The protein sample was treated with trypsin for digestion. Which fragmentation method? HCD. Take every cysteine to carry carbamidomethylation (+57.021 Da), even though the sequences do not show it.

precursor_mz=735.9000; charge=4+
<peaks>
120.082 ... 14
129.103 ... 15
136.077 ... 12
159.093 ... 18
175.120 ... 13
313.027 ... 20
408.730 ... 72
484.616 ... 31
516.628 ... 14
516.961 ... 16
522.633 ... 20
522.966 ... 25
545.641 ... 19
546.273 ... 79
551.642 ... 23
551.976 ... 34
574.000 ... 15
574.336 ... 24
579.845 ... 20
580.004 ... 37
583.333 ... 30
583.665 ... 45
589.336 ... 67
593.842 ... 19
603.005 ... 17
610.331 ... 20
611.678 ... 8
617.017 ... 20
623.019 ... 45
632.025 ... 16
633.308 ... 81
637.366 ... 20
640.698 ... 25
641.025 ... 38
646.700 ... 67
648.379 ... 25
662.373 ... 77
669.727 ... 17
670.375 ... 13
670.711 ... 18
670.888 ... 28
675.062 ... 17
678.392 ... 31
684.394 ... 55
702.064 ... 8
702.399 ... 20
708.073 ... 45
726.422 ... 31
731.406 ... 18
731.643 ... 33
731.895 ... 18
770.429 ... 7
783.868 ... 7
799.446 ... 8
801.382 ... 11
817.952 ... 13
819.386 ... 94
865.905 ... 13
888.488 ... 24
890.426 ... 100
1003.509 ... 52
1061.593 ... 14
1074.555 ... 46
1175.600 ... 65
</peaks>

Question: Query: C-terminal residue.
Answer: Lysine (K)

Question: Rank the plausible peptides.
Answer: QLRRFDVTGIHKNSITALAWSPNGMK (prob. 0.99)

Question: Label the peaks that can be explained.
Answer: {"F immonium": 120.082, "y1-H2O": 129.103, "W immonium": 159.093, "b6++": 408.730, "b12+++": 484.616, "b13+++": 522.633, "b13+++ 13C": 522.966, "y5": 546.273, "b14+++": 551.642, "b14+++ 13C": 551.976, "b15+++": 589.336, "b10++": 593.842, "b16+++": 623.019, "y6": 633.308, "b17+++": 646.700, "b11++": 662.373, "b18+++": 684.394, "b19+++": 708.073, "b12++": 726.422, "precursor-H2O++++": 731.406, "precursor-NH3++++": 731.643, "precursor-NH3++++ 13C": 731.895, "y7-H2O": 801.382, "b14-H2O++": 817.952, "y7": 819.386, "b24+++": 888.488, "y8": 890.426, "y9": 1003.509, "y10": 1074.555, "y11": 1175.600}

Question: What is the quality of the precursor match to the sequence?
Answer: The deviation from the calculated m/z of 735.8961 is +5.3 ppm.

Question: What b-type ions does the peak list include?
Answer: b6, b10, b11, b12, b13, b14, b15, b16, b17, b18, b19 and b24.

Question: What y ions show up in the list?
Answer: y5, y6, y7, y8, y9, y10 and y11.

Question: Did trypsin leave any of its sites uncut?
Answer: No cut occurred after R3, R4 and K12, so the count is 3.